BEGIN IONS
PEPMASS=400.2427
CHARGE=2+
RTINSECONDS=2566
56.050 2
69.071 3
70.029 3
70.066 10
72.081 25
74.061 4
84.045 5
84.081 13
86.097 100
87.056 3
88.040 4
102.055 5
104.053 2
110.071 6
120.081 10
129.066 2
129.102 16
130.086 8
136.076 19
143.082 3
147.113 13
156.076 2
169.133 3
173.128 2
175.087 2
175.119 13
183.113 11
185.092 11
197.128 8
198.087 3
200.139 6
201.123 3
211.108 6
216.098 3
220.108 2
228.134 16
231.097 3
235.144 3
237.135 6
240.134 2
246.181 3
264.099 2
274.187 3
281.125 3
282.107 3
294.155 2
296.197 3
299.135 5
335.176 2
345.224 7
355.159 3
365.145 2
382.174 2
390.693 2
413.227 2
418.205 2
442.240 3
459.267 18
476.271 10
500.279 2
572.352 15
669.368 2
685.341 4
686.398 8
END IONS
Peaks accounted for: 175.119 y1, 274.187 y2, 345.224 y3, 459.267 y4, 572.352 y5, 686.398 y6, 228.134 b2, 442.240 y4-17, 669.368 y6-17, 211.108 b2-17, 200.139 a2, 72.081 immonium V, 86.097 immonium L/I, 87.056 immonium N
Possible sequences:
  LNINAVR, confident, 99%
Chemical formula: C34H62N12O10; Theoretical neutral mass: 798.4712 Da; Mass error: -0.4 ppm; Matched intensity: 48%; Backbone bonds with an ion: 6 of 6; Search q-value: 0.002; Protein: Beta-galactosidase (PBR_1723, D8DW02); Protein's organism: Segatella baroniae; Precursor neutral mass: 798.471 Da

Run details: The sample derives from Segatella baroniae B14. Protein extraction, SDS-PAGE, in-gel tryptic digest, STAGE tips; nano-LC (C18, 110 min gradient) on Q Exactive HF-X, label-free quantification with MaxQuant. The sample: strain: B14; material: cells; medium: M2-B. The digesting enzyme was trypsin. MS/MS fragmentation: HCD.